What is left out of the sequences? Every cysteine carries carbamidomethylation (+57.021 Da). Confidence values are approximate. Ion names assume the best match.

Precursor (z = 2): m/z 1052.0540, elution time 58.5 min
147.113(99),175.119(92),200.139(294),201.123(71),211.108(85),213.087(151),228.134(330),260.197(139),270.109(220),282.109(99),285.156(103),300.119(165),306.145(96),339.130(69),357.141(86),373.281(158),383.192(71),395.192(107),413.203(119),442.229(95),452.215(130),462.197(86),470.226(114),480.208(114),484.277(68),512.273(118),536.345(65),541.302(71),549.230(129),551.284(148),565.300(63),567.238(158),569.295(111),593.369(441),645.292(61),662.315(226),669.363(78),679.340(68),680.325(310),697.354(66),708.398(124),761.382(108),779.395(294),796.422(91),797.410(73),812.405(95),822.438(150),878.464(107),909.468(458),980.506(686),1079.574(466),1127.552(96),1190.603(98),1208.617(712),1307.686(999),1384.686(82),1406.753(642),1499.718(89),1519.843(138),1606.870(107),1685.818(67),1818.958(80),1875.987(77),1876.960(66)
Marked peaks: 147.113 y1 | 200.139 a2 | 201.123 internal SL | 211.108 b2-NH3 | 213.087 internal PD | 228.134 b2 | 260.197 y2 | 270.109 internal GPD | 282.109 internal PDS-H2O | 285.156 b3 | 300.119 internal PDS | 357.141 internal GPDS | 373.281 y3 | 383.192 internal LGPD | 413.203 internal PDSL | 480.208 b5-NH3 | 512.273 internal PDSLV | 536.345 y4 | 567.238 b6-NH3 | 593.369 y5 | 679.340 b7-H2O | 680.325 b7-NH3 | 697.354 b7 | 708.398 y6 | 779.395 b8-NH3 | 796.422 b8 | 822.438 y7 | 878.464 b9-NH3 | 909.468 y8 | 980.506 y9 | 1079.574 y10 | 1190.603 y11-H2O | 1208.617 y11 | 1307.686 y12 | 1406.753 y13 | 1519.843 y14 | 1606.870 y15 | 1818.958 y17 | 1875.987 y18
Sequence: NLGPDSLVVEVASNDGYLLK, 99%
PTMs: none; Elemental formula: C93H151N23O32; Monoisotopic mass: 2102.0895 Da; Precursor mass error: +1.9 ppm; Cleavages seen: 17 of 19; Observed mass: 2102.093 Da

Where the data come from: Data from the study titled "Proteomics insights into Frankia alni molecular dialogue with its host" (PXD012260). Source organism: Frankia alni ACN14a. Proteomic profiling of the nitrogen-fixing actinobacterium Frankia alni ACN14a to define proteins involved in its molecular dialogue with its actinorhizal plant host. Protease: trypsin. MS instrument: Q Exactive.